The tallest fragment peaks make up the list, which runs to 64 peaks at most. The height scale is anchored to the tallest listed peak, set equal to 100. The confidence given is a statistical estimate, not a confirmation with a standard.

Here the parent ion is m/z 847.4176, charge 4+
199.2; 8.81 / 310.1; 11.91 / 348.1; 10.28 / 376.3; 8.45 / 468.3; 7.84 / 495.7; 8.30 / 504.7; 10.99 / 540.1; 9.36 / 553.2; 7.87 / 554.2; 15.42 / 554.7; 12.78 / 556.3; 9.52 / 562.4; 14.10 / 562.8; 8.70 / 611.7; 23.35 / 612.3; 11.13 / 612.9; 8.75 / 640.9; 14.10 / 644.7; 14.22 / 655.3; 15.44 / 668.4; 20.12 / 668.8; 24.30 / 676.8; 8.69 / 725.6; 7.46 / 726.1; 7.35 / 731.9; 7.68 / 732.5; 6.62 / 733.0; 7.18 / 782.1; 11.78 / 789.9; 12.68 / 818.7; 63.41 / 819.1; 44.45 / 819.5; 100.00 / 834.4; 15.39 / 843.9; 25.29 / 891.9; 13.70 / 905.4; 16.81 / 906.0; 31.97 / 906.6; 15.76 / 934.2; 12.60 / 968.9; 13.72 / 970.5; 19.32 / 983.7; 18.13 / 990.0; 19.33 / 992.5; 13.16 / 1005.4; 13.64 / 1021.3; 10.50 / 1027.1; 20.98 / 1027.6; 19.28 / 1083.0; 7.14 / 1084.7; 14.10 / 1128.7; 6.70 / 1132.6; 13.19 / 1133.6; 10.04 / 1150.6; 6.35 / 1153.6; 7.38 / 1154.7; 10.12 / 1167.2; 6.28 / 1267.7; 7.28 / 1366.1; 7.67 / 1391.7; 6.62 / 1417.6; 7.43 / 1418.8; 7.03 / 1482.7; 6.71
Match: DPNEKRDHMVLLEFVTAAGITH[+57.0215]GMDELYK
Match probability: 0.20
Not ruled out: DPNEKRDHMVLLEFVTAAGITHGM[+57.0215]DELYK, probability 0.10; DPNEKRDHMVLLEFVTAAGITHGMD[+57.0215]ELYK, probability 0.05; DPNEKRDHMVLLEFVTAAGITHGMDE[+57.0215]LYK, probability 0.05; other, probability 0.60
Marked peaks for the first candidate:
ion	m/z
y2	310.1
a5	556.3
b9^2+	562.4
b10^2+	611.7
b11^2+	668.4
y13^2+	731.9
b13^2+	789.9
y16^2+	905.4
b8	992.5
y19^2+	1083.0
y20^2+	1132.6
y9	1150.6
y12	1391.7
b26^2+	1482.7

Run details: Species of origin: Arabidopsis thaliana. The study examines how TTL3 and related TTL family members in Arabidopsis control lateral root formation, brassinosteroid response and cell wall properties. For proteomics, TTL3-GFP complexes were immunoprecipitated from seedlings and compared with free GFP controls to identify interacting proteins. Recorded for this sample: material: seedlings (2-week-old); extract: anti-GFP immunoprecipitate. Proteins were proteolysed with trypsin. Which instrument? Orbitrap Fusion. The fragment scans are low resolution (about ±0.5 m/z).